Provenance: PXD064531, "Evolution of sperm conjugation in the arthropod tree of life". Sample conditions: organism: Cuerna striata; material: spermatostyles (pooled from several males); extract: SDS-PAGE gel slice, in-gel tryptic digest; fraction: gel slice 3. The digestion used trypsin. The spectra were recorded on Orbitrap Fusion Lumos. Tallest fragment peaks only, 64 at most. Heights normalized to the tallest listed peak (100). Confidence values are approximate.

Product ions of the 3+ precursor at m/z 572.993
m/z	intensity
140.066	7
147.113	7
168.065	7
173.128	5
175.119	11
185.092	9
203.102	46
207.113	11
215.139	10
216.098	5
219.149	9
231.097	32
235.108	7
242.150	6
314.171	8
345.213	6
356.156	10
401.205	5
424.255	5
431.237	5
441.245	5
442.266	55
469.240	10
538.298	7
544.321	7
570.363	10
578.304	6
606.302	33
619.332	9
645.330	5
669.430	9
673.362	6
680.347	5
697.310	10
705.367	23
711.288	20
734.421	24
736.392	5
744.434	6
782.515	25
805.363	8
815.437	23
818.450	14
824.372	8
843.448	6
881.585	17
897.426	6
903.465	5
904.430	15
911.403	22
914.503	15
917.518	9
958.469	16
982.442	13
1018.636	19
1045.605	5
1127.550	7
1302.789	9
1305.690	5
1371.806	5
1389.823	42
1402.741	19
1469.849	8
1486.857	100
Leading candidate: TEPSGNIHVIVKPPTK [99%]
Mods: none
Chemical formula: C77H129N21O23
Share of listed intensity explained: 40%
Bond coverage: 11 of 15
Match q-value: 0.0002
Order not fixed by the main ion series: T1-E2, G5-I7, P14-T15
Fragment annotation: y1 147.113, y3 345.213, y4 442.266, y5 570.363, y6 669.430, y7 782.515, y8 881.585, y9 1018.636, y12 1302.789, y13 1389.823, b2 231.097, y4-H2O 424.255, y13-H2O 1371.806, y14-NH3 1469.849, a2 203.102, internal-PS 185.092, internal-PSGN 356.156, internal-PSGNI 469.240, internal-PSGNIH 606.302